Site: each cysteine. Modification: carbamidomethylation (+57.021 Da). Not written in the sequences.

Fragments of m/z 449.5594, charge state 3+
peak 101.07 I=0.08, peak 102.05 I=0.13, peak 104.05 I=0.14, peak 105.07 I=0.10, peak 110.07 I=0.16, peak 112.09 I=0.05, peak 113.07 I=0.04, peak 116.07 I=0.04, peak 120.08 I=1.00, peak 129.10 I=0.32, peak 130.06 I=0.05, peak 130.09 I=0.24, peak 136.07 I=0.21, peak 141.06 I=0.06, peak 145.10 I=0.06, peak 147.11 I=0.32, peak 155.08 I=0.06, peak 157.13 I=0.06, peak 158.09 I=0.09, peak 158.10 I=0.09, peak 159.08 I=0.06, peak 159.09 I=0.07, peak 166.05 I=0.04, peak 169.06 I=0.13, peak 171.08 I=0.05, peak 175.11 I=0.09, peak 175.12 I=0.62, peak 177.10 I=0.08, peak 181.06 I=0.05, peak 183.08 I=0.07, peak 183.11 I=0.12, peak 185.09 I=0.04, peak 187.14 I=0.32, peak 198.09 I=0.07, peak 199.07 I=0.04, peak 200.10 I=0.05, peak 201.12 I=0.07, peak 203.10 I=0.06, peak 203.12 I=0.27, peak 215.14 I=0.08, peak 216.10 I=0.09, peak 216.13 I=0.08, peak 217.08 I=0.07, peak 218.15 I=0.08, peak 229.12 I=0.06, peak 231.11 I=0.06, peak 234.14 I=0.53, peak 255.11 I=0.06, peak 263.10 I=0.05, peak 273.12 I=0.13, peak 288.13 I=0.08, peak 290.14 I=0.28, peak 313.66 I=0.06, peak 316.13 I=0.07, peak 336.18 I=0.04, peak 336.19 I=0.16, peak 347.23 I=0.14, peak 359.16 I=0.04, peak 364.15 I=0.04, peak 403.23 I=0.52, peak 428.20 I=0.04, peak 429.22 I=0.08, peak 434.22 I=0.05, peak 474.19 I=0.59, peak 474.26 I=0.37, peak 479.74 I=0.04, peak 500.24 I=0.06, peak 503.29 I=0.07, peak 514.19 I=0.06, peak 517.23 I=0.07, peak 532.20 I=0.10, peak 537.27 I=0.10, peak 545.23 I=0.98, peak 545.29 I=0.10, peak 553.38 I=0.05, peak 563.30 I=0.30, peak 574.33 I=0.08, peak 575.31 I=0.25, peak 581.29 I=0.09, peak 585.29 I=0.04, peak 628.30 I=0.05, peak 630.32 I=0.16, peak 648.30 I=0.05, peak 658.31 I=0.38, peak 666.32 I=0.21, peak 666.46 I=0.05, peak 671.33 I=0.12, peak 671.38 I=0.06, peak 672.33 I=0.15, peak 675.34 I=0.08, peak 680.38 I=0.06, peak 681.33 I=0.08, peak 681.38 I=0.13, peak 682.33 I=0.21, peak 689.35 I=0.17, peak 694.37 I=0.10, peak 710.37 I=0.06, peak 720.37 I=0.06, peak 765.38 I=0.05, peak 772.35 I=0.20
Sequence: DRSDALNTAIDR (99%)
Elemental formula: C53H91N19O22
Precursor mass error: -1.7 ppm
Intensity explained: 36%
Backbone bonds with an ion: 9 of 11
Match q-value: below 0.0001
Source protein: Catenin alpha-1 (ctnna1, A0A671TZE5)
Protein positions: 427-438
Taxon: Sparus aurata
Stretches of unproven order: D1-S3
Assigned peaks: 112.09 imm R-NH3, 158.09 y1-NH3, 175.12 y1, 255.11 b2-NH3, 273.12 b5 2+, 290.14 y2, 336.18 y6-H2O 2+, 359.16 b3, 403.23 y3, 428.20 b8-H2O 2+, 474.19 b4, 474.26 y4, 517.23 a5, 545.23 b5, 575.31 y5, 630.32 a6, 658.31 b6, 672.33 y6-NH3, 689.35 y6, 772.35 b7

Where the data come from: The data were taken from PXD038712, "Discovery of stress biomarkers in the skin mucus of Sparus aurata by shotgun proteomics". Species sampled: Sparus aurata. Sample conditions: material: skin mucus; treatment: hypoxia. Digestion: trypsin. Tandem mass spectra were obtained on Q Exactive.